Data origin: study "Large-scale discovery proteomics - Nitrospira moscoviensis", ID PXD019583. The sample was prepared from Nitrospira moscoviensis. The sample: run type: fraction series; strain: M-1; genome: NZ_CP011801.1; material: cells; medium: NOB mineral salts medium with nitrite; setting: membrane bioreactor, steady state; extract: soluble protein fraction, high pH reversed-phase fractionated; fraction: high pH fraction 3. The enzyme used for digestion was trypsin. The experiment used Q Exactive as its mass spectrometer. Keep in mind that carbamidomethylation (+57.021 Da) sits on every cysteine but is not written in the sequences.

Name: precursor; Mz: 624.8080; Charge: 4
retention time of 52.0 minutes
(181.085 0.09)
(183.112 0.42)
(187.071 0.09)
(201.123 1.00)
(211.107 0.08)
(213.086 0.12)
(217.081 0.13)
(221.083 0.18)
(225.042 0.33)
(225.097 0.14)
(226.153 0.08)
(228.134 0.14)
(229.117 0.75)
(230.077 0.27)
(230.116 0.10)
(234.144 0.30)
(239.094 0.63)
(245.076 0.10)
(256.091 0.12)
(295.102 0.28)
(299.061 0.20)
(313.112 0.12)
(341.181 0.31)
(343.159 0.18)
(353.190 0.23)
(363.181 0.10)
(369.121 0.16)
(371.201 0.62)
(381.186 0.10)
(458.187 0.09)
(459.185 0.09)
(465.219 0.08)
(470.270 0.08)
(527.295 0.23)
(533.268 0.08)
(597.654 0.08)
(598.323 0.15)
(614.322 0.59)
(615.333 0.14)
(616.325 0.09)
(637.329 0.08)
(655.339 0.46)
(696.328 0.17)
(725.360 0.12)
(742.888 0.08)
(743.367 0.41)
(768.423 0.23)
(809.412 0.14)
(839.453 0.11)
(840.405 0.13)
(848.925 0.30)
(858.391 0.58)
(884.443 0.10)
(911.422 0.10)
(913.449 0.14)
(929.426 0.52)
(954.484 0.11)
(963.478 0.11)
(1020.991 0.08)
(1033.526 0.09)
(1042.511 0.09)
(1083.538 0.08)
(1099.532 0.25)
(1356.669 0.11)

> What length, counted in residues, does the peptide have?
The peptide is 25 residues long.

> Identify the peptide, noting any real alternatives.
IDLNDTGAPDKGSLGLADESGVHSK
Match confidence: near certain, 99%

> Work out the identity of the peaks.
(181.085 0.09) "?"
(183.112 0.42) "?"
(187.071 0.09) "int AD"
(201.123 1.00) "a2"
(211.107 0.08) "b2-H2O"
(213.086 0.12) "int PD"
(217.081 0.13) "int DT"
(221.083 0.18) "?"
(225.042 0.33) "?"
(225.097 0.14) "int HS"
(226.153 0.08) "?"
(228.134 0.14) "int LN"
(229.117 0.75) "b2"
(230.077 0.27) "int ND"
(230.116 0.10) "?"
(234.144 0.30) "y2"
(239.094 0.63) "?"
(245.076 0.10) "int DE"
(256.091 0.12) "?"
(295.102 0.28) "?"
(299.061 0.20) "?"
(313.112 0.12) "?"
(341.181 0.31) "int PDK"
(343.159 0.18) "int DLN"
(353.190 0.23) "y3-H2O"
(363.181 0.10) "y7-H2O++"
(369.121 0.16) "?"
(371.201 0.62) "y3"
(381.186 0.10) "int SGVH"
(458.187 0.09) "int DLND"
(459.185 0.09) "?"
(465.219 0.08) "y9++"
(470.270 0.08) "y4"
(527.295 0.23) "y5"
(533.268 0.08) "?"
(597.654 0.08) "?"
(598.323 0.15) "?"
(614.322 0.59) "y6"
(615.333 0.14) "?"
(616.325 0.09) "?"
(637.329 0.08) "?"
(655.339 0.46) "?"
(696.328 0.17) "?"
(725.360 0.12) "y7-H2O"
(742.888 0.08) "y15++"
(743.367 0.41) "y7"
(768.423 0.23) "?"
(809.412 0.14) "?"
(839.453 0.11) "?"
(840.405 0.13) "y17-NH3++"
(848.925 0.30) "y17++"
(858.391 0.58) "y8"
(884.443 0.10) "y18++"
(911.422 0.10) "y9-H2O"
(913.449 0.14) "?"
(929.426 0.52) "y9"
(954.484 0.11) "?"
(963.478 0.11) "y20++"
(1020.991 0.08) "y21++"
(1033.526 0.09) "?"
(1042.511 0.09) "y10"
(1083.538 0.08) "?"
(1099.532 0.25) "y11"
(1356.669 0.11) "y14"

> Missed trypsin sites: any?
The peptide has 1, after K11.